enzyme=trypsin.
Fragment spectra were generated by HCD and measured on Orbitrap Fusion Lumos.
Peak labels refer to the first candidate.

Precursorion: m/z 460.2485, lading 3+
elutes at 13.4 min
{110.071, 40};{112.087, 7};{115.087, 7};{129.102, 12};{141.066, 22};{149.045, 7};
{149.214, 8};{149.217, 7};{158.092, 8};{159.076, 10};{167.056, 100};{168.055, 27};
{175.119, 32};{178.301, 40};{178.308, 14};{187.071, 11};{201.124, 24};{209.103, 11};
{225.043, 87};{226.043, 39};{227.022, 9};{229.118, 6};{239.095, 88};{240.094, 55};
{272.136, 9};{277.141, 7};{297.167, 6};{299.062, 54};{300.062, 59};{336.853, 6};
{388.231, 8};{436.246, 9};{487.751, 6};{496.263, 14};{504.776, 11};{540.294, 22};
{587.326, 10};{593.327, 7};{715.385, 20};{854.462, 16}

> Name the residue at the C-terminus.
Arginine, R.

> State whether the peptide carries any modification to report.
No modification to report.

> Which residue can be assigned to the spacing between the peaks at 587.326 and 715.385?
Delta = 128.059; match: glutamine (Q) (residue mass 128.059).

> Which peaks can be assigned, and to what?
110.07 [Imm-H], 112.09 [Imm-R-NH3], 158.09 [y1-NH3], 159.08 [a2], 175.12 [y1], 187.07 [b2], 272.14 [y2-NH3], 388.23 [y3], 436.25 [y7++], 496.26 [b9++], 504.78 [y8++], 540.29 [y9++], 587.33 [y5], 715.39 [y6], 854.46 [y7-NH3]

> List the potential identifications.
ADLAHRQQAVNR (confidence 99%)

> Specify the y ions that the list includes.
y1, y3, y5, y6, y7, y8 and y9.

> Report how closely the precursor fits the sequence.
Against the calculated m/z of 460.2481, the error is +0.8 ppm.